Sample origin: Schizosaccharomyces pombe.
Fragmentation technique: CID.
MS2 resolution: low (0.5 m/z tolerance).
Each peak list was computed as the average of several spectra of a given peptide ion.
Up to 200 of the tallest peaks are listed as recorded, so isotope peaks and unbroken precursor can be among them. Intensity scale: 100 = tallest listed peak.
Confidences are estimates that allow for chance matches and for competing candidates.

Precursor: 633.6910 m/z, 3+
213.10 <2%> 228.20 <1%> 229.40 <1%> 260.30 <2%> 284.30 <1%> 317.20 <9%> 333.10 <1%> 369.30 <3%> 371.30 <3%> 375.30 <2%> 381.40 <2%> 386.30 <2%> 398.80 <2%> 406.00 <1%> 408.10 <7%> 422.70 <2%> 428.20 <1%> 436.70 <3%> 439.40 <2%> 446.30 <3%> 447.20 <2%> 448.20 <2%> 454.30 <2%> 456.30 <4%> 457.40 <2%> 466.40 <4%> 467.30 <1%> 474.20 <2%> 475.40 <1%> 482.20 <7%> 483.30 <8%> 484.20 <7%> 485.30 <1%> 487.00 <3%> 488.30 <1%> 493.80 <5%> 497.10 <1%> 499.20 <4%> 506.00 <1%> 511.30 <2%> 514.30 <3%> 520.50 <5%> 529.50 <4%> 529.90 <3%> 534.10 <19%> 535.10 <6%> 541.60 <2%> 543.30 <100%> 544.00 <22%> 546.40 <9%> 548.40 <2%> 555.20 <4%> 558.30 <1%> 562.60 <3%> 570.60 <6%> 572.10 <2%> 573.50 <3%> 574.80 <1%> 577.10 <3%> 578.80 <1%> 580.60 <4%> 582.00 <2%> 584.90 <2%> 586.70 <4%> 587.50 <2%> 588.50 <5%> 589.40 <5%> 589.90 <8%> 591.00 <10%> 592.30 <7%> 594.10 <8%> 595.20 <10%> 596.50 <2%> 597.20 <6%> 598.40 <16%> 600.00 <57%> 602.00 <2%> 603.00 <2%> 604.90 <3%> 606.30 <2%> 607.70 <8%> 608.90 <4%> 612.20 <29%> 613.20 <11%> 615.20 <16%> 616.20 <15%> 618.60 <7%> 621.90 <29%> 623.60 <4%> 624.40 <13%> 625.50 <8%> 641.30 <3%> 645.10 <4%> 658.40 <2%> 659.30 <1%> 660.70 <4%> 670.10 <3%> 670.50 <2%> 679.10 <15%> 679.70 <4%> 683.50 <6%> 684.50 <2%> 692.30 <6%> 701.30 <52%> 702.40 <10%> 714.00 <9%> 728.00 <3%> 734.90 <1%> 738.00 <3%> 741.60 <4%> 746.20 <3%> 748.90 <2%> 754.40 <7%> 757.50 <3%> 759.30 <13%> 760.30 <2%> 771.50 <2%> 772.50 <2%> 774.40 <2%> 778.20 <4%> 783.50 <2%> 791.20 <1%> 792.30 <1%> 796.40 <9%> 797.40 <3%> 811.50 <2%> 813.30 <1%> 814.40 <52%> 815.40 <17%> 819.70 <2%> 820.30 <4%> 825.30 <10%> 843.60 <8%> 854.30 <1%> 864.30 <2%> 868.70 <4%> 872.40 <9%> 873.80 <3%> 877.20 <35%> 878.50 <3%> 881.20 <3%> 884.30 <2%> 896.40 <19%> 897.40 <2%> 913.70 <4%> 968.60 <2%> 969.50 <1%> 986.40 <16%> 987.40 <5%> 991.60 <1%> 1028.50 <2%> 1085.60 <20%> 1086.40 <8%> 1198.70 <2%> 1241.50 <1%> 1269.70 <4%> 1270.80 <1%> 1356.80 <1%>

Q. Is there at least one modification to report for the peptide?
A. No modification to report.

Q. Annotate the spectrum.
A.
y5 or b9^2	543.30
b10^2	600.00
y8	814.40
y7	701.30
b16^2	877.20
b5	612.20
b9	1085.60
y9-NH3	896.40
y8 M+1	815.40
b8	986.40
b12^2	679.10
b6	759.30
b5 M+1	613.20
y7 M+1	702.40
b10-H2O^2	591.00
b5-NH3	595.20
y3	317.20
y8-H2O	796.40
b7	872.40
b9 M+1	1086.40
b8 M+1	987.40
b4	499.20
y4	446.30
y10^2	514.30
y8-H2O M+1	797.40
y14^2	757.50
y9-NH3 M+1	897.40
b6 M+1	760.30

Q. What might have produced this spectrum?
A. QEQIIFLNVIASPEGLK
Est. probability: 0.99

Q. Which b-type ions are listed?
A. b4, b5, b6, b7, b8, b9, b10, b12 and b16.